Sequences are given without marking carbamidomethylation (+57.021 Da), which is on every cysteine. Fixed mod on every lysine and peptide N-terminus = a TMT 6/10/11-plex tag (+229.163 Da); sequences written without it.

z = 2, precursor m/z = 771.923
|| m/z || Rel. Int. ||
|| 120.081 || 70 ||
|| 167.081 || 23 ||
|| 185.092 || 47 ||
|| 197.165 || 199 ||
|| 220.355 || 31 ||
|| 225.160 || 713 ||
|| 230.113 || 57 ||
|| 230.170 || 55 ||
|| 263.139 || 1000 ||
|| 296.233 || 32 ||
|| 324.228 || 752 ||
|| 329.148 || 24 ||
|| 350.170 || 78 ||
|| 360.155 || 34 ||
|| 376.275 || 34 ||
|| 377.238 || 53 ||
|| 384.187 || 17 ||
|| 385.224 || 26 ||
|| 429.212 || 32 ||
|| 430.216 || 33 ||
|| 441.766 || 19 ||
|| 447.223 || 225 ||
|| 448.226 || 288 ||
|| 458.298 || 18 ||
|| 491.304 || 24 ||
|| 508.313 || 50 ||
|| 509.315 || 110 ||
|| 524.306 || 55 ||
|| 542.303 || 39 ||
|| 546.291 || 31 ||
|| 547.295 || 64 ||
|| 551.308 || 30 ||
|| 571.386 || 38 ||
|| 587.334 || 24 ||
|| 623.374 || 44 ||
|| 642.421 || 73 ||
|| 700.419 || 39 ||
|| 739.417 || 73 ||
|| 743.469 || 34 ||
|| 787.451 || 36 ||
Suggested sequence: ASQALSLNSLFY - 65%; or another sequence or form - 35%
Annotated peaks:
120.081	immonium F
230.170	tag ion
329.148	y2
587.334	b4
700.419	b5
787.451	b6

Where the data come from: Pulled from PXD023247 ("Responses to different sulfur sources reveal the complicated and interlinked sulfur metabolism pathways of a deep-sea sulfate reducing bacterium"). Sample: Oceanidesulfovibrio marinus. Recorded for this sample: run type: fraction series; strain: CS1; material: cells. Digestion protease: trypsin. Run on Q Exactive Plus, fragmented with HCD.